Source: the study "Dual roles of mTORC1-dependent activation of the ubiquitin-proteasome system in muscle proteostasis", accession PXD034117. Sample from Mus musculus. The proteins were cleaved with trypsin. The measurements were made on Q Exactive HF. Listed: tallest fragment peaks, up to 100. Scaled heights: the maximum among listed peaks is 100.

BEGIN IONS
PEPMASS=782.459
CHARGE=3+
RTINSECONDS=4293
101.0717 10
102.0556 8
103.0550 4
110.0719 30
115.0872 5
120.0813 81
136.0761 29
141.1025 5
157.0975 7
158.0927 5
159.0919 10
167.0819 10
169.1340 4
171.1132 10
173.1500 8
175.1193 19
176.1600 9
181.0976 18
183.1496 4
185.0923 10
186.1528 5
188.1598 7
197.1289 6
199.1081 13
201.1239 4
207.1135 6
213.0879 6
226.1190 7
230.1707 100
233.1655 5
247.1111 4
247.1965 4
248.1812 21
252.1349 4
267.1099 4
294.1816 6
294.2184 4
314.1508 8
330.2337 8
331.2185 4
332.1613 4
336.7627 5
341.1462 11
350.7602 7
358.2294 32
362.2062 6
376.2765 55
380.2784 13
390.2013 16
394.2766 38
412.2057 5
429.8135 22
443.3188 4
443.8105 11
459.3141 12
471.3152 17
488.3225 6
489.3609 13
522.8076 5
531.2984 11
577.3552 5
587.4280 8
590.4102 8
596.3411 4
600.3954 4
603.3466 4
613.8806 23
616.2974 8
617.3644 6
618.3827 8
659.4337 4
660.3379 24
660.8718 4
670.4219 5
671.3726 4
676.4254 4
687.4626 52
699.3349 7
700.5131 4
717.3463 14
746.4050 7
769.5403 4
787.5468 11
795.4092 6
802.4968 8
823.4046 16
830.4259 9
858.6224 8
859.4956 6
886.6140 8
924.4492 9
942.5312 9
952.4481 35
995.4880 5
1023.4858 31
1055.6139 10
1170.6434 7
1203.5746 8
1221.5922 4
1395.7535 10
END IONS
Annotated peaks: imm Q (101.07) | imm E (102.06) | y(1)-NH3 (158.09) | y(1) (175.12) | whole tag (230.17) | b(1)^2+ (294.22) | b(2)^2+ (350.76) | b(3)^2+ (394.28) | b(4)^2+ (443.81) | y(4) (488.32) | b(1) (587.43) | b(7)^2+ (613.88) | y(5) (617.36) | b(8)^2+ (670.42) | b(2) (700.51) | y(6) (746.41) | b(3)-H2O (769.54) | b(3) (787.55) | a(4) (858.62) | y(7) (859.50) | b(4) (886.61) | y(8)-CH4SO (942.53) | y(9)-CH4SO (1055.61) | y(10)-CH4SO (1170.64) | y(12)-CH4SO (1395.75)
Candidates: {"(tmt)-K(tmt)LSVPQDLM(ox)IEELSLR": "very likely, 90%"}
PTMs: a TMT 6/10/11-plex tag on the N-terminus, a TMT 6/10/11-plex tag on K1 and oxidation on M9; Molecular formula: C98[13C]8H183N23[15N]2O31S; Matched intensity: 27%; Precursor neutral mass: 2344.355 Da; Order taken from the database: P5-D7, L13-L15